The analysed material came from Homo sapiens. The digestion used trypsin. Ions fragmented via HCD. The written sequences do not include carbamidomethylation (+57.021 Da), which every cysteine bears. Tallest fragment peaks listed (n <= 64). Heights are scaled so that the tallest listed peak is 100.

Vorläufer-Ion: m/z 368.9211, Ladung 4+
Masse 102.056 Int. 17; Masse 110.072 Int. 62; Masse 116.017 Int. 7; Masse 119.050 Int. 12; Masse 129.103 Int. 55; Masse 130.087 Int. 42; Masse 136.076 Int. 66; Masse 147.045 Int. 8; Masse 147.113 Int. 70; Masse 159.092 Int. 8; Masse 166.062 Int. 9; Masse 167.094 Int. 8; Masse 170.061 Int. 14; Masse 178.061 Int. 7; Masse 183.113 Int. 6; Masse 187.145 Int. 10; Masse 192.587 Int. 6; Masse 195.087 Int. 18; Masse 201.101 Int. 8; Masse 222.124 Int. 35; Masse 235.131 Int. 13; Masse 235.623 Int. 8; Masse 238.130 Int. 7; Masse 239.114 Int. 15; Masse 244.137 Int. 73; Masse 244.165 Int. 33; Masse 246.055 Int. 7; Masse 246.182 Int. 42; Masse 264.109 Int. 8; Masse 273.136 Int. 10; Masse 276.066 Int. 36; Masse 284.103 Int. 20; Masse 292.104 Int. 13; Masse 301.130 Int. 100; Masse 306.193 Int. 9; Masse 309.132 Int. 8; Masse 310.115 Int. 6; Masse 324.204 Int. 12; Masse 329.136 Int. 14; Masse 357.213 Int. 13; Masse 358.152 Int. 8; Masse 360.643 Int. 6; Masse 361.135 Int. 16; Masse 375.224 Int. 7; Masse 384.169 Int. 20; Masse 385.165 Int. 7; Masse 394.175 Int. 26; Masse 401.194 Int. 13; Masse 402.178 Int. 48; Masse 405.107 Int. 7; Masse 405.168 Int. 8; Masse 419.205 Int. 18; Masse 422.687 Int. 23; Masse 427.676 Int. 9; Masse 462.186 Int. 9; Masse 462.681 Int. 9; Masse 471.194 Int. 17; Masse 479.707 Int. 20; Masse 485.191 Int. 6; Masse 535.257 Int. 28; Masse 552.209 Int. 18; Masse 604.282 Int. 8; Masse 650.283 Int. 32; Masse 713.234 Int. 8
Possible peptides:
* YHTINGHN[Deamidated]CEVK - very strong
Modifications: deamidation on N8; Molecular formula: C62H93N19O21S; Theoretical neutral mass: 1471.6514 Da; Share of listed intensity explained: 63%; Backbone bonds with an ion: 10 of 11; Protein's organism: Homo sapiens; Observed mass: 1471.655 Da
Labelled peaks:
301.130,b2
147.113,y1
136.076,imm. Y
110.072,imm. H
129.103,y1-18
402.178,b3
246.182,y2
130.087,y1-17
276.066,internal N[Deamidated]C
650.283,y5
535.257,y4
394.175,y6^2
422.687,y7^2
384.169,b3-18
479.707,y8^2
195.087,internal GH
471.194,y8-17^2
102.056,imm. E
239.114,internal HT
357.213,y3-18
273.136,a2
309.132,internal NGH
167.094,internal GH-28
375.224,y3
385.165,y6-18^2
405.107,internal N[Deamidated]CE
310.115,internal GHN[Deamidated]
192.587,b3-18^2